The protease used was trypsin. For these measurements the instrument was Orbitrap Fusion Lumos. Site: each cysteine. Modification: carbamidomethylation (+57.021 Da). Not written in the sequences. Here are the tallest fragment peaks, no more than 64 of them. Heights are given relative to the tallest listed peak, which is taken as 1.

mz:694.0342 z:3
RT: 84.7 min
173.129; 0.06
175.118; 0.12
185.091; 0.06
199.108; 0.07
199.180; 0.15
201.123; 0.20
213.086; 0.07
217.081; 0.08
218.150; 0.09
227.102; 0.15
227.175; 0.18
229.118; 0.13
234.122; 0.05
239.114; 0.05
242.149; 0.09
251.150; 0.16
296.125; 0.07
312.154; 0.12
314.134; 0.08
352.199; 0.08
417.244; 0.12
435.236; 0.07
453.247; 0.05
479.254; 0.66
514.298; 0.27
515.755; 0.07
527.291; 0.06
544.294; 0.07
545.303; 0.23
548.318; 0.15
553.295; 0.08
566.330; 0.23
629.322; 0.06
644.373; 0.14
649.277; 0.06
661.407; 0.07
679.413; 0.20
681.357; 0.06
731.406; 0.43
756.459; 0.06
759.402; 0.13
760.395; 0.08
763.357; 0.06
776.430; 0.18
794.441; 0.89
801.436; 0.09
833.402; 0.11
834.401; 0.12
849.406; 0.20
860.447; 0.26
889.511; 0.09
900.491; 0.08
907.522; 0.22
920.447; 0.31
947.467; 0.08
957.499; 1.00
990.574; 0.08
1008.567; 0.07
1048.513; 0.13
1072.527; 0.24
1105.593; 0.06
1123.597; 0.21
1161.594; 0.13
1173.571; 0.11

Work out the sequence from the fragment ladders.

Taking the precursor at m/z 694.0342 with its charge of 3+, we get a neutral mass of 2079.081 Da.

From the C-terminus, the y series, with water plus one proton (19.018) as its origin:
y2 218.150: +199.132 = a gap that could be A + K
y4 417.244: +199.094 = a gap that could be A + Q
y5 545.303: +128.059 = Q
y6 644.373: +99.070 = V
y7 731.406: +87.033 = S
y8 860.447: +129.041 = a gap consistent with E
y9 957.499: +97.052 = P
y10 1072.527: +115.028 = D
y11 1173.571: +101.044 = T
MH+ minus the last y ion: 906.52 = a gap (residues unknown)

We read the b series from the N-terminus, starting from a proton (1.007):
b2 251.150: +250.143 = a gap that could be H + L/I
b3 352.199: +101.049 = T
b4 453.247: +101.048 = T
b5 566.330: +113.083 = L/I
b6 679.413: +113.083 = L/I
b7 794.441: +115.028 = D
b8 907.522: +113.081 = L/I
b9 1008.567: +101.045 = T
b10 1123.597: +115.030 = D

These singly charged ions give only part of the sequence: <gap 250.143>TTLLDLTDP<gap 129.041>SVQ<gap 199.094><gap 199.132>. Leu and Ile weigh the same, so both are written L.

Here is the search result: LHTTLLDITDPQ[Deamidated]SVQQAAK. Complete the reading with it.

The gap of 250.143 is LH, calculated 250.143.
The gap of 129.041 is Q[Deamidated], calculated 129.043.
The gap of 199.094 is QA, calculated 199.096.
The gap of 199.132 is AK, calculated 199.132.
Whole peptide: calculated 2079.085 Da, measured 2079.081.

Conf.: 0.99
Matched peaks: {"y2": 218.150, "y4": 417.244, "y5": 545.303, "y6": 644.373, "y7": 731.406, "y8": 860.447, "y9": 957.499, "y9^2": 479.254, "y10": 1072.527, "y11": 1173.571, "b2": 251.150, "b3": 352.199, "b4": 453.247, "b5": 566.330, "b6": 679.413, "b7": 794.441, "b8": 907.522, "b9": 1008.567, "b10": 1123.597, "y2-17": 201.123, "b4-18": 435.236, "b5-18": 548.318, "b6-18": 661.407, "b7-18": 776.430, "b8-18": 889.511, "b10-18": 1105.593, "b10-18^2": 553.295, "b14-18^2": 759.402, "int(DP-28)": 185.091, "int(PQ[Deamidated]-28)": 199.108, "int(LL-28)": 199.180, "int(DP)": 213.086, "int(TD)": 217.081, "int(PQ[Deamidated])": 227.102, "int(LL)": 227.175, "int(LD)": 229.118, "int(HT)": 239.114, "int(TDP-18)": 296.125, "int(TDP)": 314.134}